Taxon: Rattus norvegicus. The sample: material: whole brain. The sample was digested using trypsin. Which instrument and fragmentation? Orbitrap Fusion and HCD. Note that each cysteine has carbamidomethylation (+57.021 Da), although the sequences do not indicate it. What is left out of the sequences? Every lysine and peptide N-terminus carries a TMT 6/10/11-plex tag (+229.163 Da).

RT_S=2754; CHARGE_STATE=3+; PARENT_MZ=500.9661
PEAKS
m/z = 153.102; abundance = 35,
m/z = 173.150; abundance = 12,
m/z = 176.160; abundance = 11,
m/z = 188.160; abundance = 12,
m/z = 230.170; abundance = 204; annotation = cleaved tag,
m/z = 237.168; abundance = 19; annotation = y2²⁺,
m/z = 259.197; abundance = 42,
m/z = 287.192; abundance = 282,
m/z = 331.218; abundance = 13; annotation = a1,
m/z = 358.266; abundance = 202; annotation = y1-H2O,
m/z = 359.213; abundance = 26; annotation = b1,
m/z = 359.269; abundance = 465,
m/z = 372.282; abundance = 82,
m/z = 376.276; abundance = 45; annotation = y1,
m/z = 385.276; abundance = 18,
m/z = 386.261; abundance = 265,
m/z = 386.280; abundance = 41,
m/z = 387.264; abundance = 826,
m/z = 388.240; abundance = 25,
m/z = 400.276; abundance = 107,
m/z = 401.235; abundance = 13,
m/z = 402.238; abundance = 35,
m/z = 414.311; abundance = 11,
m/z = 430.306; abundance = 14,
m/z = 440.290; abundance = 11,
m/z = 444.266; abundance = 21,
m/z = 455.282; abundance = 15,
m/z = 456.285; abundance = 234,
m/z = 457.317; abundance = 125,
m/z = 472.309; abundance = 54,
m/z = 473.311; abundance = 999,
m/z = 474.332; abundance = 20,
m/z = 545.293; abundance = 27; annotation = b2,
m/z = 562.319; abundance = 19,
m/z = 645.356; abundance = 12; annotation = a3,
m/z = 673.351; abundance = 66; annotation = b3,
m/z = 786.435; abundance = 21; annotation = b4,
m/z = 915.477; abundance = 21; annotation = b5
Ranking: {"EWQLELPK": "good, 90%"}
PTMs: only the fixed ones | Calculated mass: 1499.8754 Da | Error: +0.7 ppm | Bond coverage: 7 of 7 | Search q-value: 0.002 | Species: Rattus norvegicus | Neutral mass: 1499.876 Da | Order not shown by the fragments: none